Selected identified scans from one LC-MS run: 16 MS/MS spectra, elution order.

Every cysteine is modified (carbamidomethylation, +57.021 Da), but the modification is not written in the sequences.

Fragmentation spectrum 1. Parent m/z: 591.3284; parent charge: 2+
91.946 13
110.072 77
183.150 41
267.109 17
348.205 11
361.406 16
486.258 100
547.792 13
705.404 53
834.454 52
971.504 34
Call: PIHEFQVVGR, probability 0.90
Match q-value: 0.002 | Source protein: Large ribosomal subunit protein eL20 (rpl18a, Q54MK8) | Residues: 2-11
Explained peaks:
91.946 13 unknown
110.072 77 Imm-H
183.150 41 a2
267.109 17 int HE
348.205 11 b3
361.406 16 unknown
486.258 100 y8^2
547.792 13 unknown
705.404 53 y6
834.454 52 y7
971.504 34 y8

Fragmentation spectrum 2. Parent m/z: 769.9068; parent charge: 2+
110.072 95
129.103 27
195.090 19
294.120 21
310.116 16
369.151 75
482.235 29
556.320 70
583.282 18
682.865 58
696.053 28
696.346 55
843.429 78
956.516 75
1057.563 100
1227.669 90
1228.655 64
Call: SSHGLTLSAEPGNLR, probability 0.99
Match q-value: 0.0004 | Source protein: Large ribosomal subunit protein eL28 (rpl28, Q9GS21) | Residues: 19-33
Explained peaks:
110.072 95 Imm-H
129.103 27 unknown
195.090 19 int HG
294.120 21 b3-H2O
310.116 16 unknown
369.151 75 b4
482.235 29 b5
556.320 70 y5
583.282 18 b6
682.865 58 y13^2
696.053 28 unknown
696.346 55 unknown
843.429 78 y8
956.516 75 y9
1057.563 100 y10
1227.669 90 y12
1228.655 64 unknown

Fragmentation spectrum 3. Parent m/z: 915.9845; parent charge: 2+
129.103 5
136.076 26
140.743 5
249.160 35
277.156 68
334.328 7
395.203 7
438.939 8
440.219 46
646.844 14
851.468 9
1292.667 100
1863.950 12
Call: YIYVPSKESLGTASSTK, probability 0.90
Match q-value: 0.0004 | Source protein: H/ACA ribonucleoprotein complex subunit 2 (nola2, Q54H53) | Residues: 96-112
Explained peaks:
129.103 5 y1-H2O
136.076 26 Imm-Y
140.743 5 unknown
249.160 35 a2
277.156 68 b2
334.328 7 unknown
395.203 7 unknown
438.939 8 unknown
440.219 46 b3
646.844 14 y13^2
851.468 9 b7
1292.667 100 y13
1863.950 12 unknown

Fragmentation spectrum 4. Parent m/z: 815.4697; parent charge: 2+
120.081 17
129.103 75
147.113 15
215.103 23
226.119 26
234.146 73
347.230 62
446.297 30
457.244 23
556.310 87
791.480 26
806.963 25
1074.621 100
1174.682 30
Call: VDNKVGNLGSTVVISK, probability 0.90
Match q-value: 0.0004 | Source protein: Large ribosomal subunit protein eL22A (rpl22, Q54JE3) | Residues: 42-57
Explained peaks:
120.081 17 unknown
129.103 75 y1-H2O
147.113 15 y1
215.103 23 b2
226.119 26 unknown
234.146 73 y2
347.230 62 y3
446.297 30 y4
457.244 23 b4
556.310 87 b5
791.480 26 unknown
806.963 25 unknown
1074.621 100 y11
1174.682 30 unknown

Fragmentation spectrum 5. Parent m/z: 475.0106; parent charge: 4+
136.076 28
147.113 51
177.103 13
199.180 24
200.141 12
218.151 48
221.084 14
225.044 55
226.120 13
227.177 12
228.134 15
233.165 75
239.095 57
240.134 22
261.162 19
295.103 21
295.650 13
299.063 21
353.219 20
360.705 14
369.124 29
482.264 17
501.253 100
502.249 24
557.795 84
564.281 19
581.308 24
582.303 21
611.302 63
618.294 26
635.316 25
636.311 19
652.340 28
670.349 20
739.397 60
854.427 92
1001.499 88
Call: EKLNNAILFDKETYAK, probability 0.99
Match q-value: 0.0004 | Source protein: Small ribosomal subunit protein eS25 (rps25, Q03409) | Residues: 39-54
Explained peaks:
136.076 28 Imm-Y
147.113 51 y1
177.103 13 unknown
199.180 24 int IL-CO
200.141 12 y2-H2O
218.151 48 y2
221.084 14 unknown
225.044 55 unknown
226.120 13 unknown
227.177 12 int IL
228.134 15 int LN
233.165 75 int LF-CO
239.095 57 unknown
240.134 22 b2-H2O
261.162 19 int LF
295.103 21 unknown
295.650 13 unknown
299.063 21 unknown
353.219 20 b3-H2O
360.705 14 unknown
369.124 29 unknown
482.264 17 y4
501.253 100 y8^2
502.249 24 unknown
557.795 84 y9^2
564.281 19 unknown
581.308 24 b5-H2O
582.303 21 unknown
611.302 63 y5
618.294 26 unknown
635.316 25 unknown
636.311 19 unknown
652.340 28 b6-H2O
670.349 20 b6
739.397 60 y6
854.427 92 y7
1001.499 88 y8

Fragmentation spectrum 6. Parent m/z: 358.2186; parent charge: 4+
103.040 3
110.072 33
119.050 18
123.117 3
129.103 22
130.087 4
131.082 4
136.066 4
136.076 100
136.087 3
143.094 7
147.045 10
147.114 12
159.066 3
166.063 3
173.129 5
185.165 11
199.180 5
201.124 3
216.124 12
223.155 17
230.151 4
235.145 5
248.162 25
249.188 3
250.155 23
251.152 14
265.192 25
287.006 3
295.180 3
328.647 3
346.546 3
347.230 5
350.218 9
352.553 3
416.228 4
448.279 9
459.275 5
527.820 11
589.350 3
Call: YVIHIDKLTVTK, probability 0.90
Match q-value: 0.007 | Source protein: Large ribosomal subunit protein uL24 (rpl26, Q54QM8) | Residues: 77-88
Explained peaks:
103.040 3 unknown
110.072 33 Imm-H
119.050 18 unknown
123.117 3 unknown
129.103 22 y1-H2O
130.087 4 y1-NH3
131.082 4 unknown
136.066 4 unknown
136.076 100 Imm-Y
136.087 3 unknown
143.094 7 unknown
147.045 10 unknown
147.114 12 y1
159.066 3 unknown
166.063 3 unknown
173.129 5 int TV-CO
185.165 11 unknown
199.180 5 unknown
201.124 3 int TV
216.124 12 unknown
223.155 17 int IH-CO
230.151 4 y2-H2O
235.145 5 a2
248.162 25 y2
249.188 3 unknown
250.155 23 unknown
251.152 14 int IH
265.192 25 unknown
287.006 3 unknown
295.180 3 unknown
328.647 3 unknown
346.546 3 unknown
347.230 5 y3
350.218 9 unknown
352.553 3 unknown
416.228 4 unknown
448.279 9 y4
459.275 5 unknown
527.820 11 y9^2
589.350 3 unknown

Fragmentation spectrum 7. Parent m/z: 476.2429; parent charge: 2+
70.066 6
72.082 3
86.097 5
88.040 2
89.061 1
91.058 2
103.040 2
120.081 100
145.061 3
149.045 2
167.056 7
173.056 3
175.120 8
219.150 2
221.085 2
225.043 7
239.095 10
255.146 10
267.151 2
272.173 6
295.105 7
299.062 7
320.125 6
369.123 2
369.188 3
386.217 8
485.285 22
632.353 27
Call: DGFFVNPR, probability 0.99
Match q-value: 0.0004 | Source protein: Large ribosomal subunit protein eL21 (rpl21, Q54X53) | Residues: 137-144
Explained peaks:
70.066 6 Imm-P
72.082 3 Imm-V
86.097 5 unknown
88.040 2 a1
89.061 1 unknown
91.058 2 unknown
103.040 2 unknown
120.081 100 Imm-F
145.061 3 a2
149.045 2 unknown
167.056 7 unknown
173.056 3 b2
175.120 8 y1
219.150 2 unknown
221.085 2 unknown
225.043 7 unknown
239.095 10 unknown
255.146 10 y2-NH3
267.151 2 unknown
272.173 6 y2
295.105 7 unknown
299.062 7 unknown
320.125 6 b3
369.123 2 unknown
369.188 3 y3-NH3
386.217 8 y3
485.285 22 y4
632.353 27 y5

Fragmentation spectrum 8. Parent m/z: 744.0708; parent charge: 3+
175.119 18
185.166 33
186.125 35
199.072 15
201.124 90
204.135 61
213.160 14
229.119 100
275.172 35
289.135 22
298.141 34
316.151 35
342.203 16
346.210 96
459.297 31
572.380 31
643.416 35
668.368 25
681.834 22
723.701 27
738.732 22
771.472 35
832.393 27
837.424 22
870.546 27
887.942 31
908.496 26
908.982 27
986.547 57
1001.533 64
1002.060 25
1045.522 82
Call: VESVCKELDGKDVQALIAAGK, probability 0.99
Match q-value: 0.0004 | Source protein: Large ribosomal subunit protein P2 (rplp2, P22683) | Residues: 37-57
Explained peaks:
175.119 18 unknown
185.166 33 unknown
186.125 35 y2-H2O
199.072 15 unknown
201.124 90 a2
204.135 61 y2
213.160 14 unknown
229.119 100 b2
275.172 35 y3
289.135 22 int CK
298.141 34 b3-H2O
316.151 35 b3
342.203 16 unknown
346.210 96 y4
459.297 31 y5
572.380 31 y6
643.416 35 y7
668.368 25 unknown
681.834 22 unknown
723.701 27 unknown
738.732 22 unknown
771.472 35 y8
832.393 27 b7
837.424 22 unknown
870.546 27 y9
887.942 31 unknown
908.496 26 y17^2
908.982 27 unknown
986.547 57 unknown
1001.533 64 y19^2
1002.060 25 unknown
1045.522 82 unknown

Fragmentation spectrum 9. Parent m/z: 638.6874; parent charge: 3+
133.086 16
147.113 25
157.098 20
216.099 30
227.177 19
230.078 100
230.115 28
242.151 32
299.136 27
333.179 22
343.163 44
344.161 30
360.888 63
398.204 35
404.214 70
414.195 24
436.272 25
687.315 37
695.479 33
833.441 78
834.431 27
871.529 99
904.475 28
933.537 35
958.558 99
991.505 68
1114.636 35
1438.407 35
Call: TNGNTAQIGVSPSNVILTK, probability 0.90
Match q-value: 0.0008 | Source protein: Large ribosomal subunit protein uL24 (rpl26, Q54QM8) | Residues: 89-107
Explained peaks:
133.086 16 unknown
147.113 25 y1
157.098 20 unknown
216.099 30 b2
227.177 19 unknown
230.078 100 unknown
230.115 28 unknown
242.151 32 unknown
299.136 27 int PSN
333.179 22 unknown
343.163 44 unknown
344.161 30 unknown
360.888 63 unknown
398.204 35 int PSNV
404.214 70 unknown
414.195 24 unknown
436.272 25 y8^2
687.315 37 b7
695.479 33 unknown
833.441 78 unknown
834.431 27 unknown
871.529 99 y8
904.475 28 unknown
933.537 35 unknown
958.558 99 y9
991.505 68 unknown
1114.636 35 y11
1438.407 35 unknown

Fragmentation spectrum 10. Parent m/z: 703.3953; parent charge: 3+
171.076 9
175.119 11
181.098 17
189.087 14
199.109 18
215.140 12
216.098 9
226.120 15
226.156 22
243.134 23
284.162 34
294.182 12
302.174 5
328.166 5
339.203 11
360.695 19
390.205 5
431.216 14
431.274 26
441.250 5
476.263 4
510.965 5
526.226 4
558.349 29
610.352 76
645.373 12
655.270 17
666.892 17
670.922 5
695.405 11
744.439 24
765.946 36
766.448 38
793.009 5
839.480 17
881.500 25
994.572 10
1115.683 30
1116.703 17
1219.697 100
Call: STLEFPTIPQIHVVDQKR, probability 0.99
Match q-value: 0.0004 | Source protein: Small ribosomal subunit protein eS17 (rps17, P42520) | Residues: 108-125
Explained peaks:
171.076 9 b2-H2O
175.119 11 y1
181.098 17 int PT-H2O
189.087 14 b2
199.109 18 int PT
215.140 12 int TL
216.098 9 unknown
226.120 15 int PQ
226.156 22 unknown
243.134 23 int LE
284.162 34 b3-H2O
294.182 12 unknown
302.174 5 b3
328.166 5 unknown
339.203 11 int IPQ
360.695 19 unknown
390.205 5 int LEF
431.216 14 b4
431.274 26 y3
441.250 5 y7^2
476.263 4 int PQIH
510.965 5 unknown
526.226 4 unknown
558.349 29 unknown
610.352 76 y10^2
645.373 12 y5
655.270 17 unknown
666.892 17 y11^2
670.922 5 unknown
695.405 11 unknown
744.439 24 y6
765.946 36 y13^2
766.448 38 y13^2 13C
793.009 5 unknown
839.480 17 y14^2
881.500 25 y7
994.572 10 y8
1115.683 30 unknown
1116.703 17 unknown
1219.697 100 y10

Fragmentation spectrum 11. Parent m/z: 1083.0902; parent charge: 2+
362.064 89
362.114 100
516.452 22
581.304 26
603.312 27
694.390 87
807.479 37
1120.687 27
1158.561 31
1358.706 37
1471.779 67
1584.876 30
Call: KSVEHILSLLQNAEANAEAK, probability 0.90
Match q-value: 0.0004 | Source protein: Large ribosomal subunit protein uL22 (rpl17, Q54NG2) | Residues: 88-107
Explained peaks:
362.064 89 unknown
362.114 100 unknown
516.452 22 unknown
581.304 26 b5
603.312 27 y6
694.390 87 b6
807.479 37 b7
1120.687 27 b10
1158.561 31 y11
1358.706 37 y13
1471.779 67 y14
1584.876 30 y15

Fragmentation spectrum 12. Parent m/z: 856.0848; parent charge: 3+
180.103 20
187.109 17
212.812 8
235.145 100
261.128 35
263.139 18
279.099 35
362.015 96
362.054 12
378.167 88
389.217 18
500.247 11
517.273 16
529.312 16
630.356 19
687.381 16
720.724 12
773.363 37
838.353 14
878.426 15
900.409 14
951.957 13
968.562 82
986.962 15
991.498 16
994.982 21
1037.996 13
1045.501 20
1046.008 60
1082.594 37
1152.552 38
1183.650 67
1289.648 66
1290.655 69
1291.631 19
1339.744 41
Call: VYDVTSFVNDHPGGGDYLIQNAGK, probability 0.90
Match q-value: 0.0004 | Source protein: Cytochrome b5 B (cyb5B, Q86L22) | Residues: 29-52
Explained peaks:
180.103 20 unknown
187.109 17 y2-NH3
212.812 8 unknown
235.145 100 a2
261.128 35 unknown
263.139 18 b2
279.099 35 unknown
362.015 96 unknown
362.054 12 unknown
378.167 88 b3
389.217 18 y4
500.247 11 y5-NH3
517.273 16 y5
529.312 16 unknown
630.356 19 y6
687.381 16 unknown
720.724 12 unknown
773.363 37 b15^2
838.353 14 unknown
878.426 15 unknown
900.409 14 unknown
951.957 13 unknown
968.562 82 unknown
986.962 15 unknown
991.498 16 unknown
994.982 21 y19^2
1037.996 13 unknown
1045.501 20 y20^2
1046.008 60 unknown
1082.594 37 unknown
1152.552 38 y22^2
1183.650 67 unknown
1289.648 66 y13
1290.655 69 y13 13C
1291.631 19 unknown
1339.744 41 unknown
Probable co-eluting peptide: LM(ox)IGVTNPLASAPGSIR, 2+, precursor 856.98. Ions: b2 261.128, y5 529.312, y7 687.381, y11 1082.594, y12 1183.650, y14 1339.744

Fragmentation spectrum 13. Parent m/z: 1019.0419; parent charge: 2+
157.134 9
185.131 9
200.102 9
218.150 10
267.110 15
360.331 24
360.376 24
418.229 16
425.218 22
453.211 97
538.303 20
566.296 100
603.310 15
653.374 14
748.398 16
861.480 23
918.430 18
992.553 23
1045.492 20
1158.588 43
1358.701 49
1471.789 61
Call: SVEHILSLLQNAEANAEAK, probability 0.99
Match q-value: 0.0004 | Source protein: Large ribosomal subunit protein uL22 (rpl17, Q54NG2) | Residues: 89-107
Explained peaks:
157.134 9 unknown
185.131 9 unknown
200.102 9 unknown
218.150 10 y2
267.110 15 int EH
360.331 24 unknown
360.376 24 unknown
418.229 16 y4
425.218 22 a4
453.211 97 b4
538.303 20 a5
566.296 100 b5
603.310 15 y6
653.374 14 b12^2
748.398 16 b7-H2O
861.480 23 b8-H2O
918.430 18 unknown
992.553 23 unknown
1045.492 20 y10
1158.588 43 y11
1358.701 49 y13
1471.789 61 y14

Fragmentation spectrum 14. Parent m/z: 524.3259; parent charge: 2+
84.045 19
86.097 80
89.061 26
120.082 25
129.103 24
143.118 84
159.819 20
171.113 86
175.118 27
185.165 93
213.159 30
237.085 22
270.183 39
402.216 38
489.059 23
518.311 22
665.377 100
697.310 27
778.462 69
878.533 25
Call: AVVIFVPFR, probability 0.99
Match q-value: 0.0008 | Source protein: Small ribosomal subunit protein eS7 (rps7, Q54I41) | Residues: 57-65
Explained peaks:
84.045 19 unknown
86.097 80 Imm-L/I
89.061 26 unknown
120.082 25 Imm-F
129.103 24 unknown
143.118 84 a2
159.819 20 unknown
171.113 86 b2
175.118 27 y1
185.165 93 int VI-CO
213.159 30 int VI
237.085 22 unknown
270.183 39 b3
402.216 38 y3-NH3
489.059 23 unknown
518.311 22 y4
665.377 100 y5
697.310 27 unknown
778.462 69 y6
878.533 25 unknown

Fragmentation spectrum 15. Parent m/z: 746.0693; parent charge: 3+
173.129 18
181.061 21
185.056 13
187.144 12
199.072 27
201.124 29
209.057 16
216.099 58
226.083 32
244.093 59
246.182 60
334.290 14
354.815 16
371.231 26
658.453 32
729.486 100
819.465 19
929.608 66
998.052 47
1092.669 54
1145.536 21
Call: NEDENATEKLYTVASLVIVK, probability 0.90
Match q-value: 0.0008 | Source protein: Large ribosomal subunit protein eL31 (rpl31, Q54XB5) | Residues: 79-98
Explained peaks:
173.129 18 int TV-CO
181.061 21 unknown
185.056 13 unknown
187.144 12 unknown
199.072 27 unknown
201.124 29 int TV
209.057 16 unknown
216.099 58 a2
226.083 32 b2-H2O
244.093 59 b2
246.182 60 y2
334.290 14 unknown
354.815 16 unknown
371.231 26 int EKL
658.453 32 y6
729.486 100 y7
819.465 19 unknown
929.608 66 y9
998.052 47 unknown
1092.669 54 y10
1145.536 21 unknown

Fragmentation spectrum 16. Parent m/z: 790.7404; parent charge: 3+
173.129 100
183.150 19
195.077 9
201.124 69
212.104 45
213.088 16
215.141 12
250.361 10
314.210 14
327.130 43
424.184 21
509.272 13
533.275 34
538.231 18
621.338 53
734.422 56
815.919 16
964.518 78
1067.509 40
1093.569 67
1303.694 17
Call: SILTDPNPDNPLETEIAQQFK, probability 0.90
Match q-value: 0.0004 | Source protein: Ubiquitin conjugating enzyme E2 B (ubcB, Q94490) | Residues: 109-129
Explained peaks:
173.129 100 a2
183.150 19 unknown
195.077 9 unknown
201.124 69 b2
212.104 45 int PN
213.088 16 int DP
215.141 12 int LT
250.361 10 unknown
314.210 14 b3
327.130 43 int DPN
424.184 21 int DPNP
509.272 13 unknown
533.275 34 y4-NH3
538.231 18 int PNPDN
621.338 53 y5
734.422 56 y6
815.919 16 unknown
964.518 78 y8
1067.509 40 b10
1093.569 67 y9
1303.694 17 y11

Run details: The specimen is from Dictyostelium discoideum. Peptides were produced with trypsin as the protease. Run on Q Exactive, fragmented with HCD.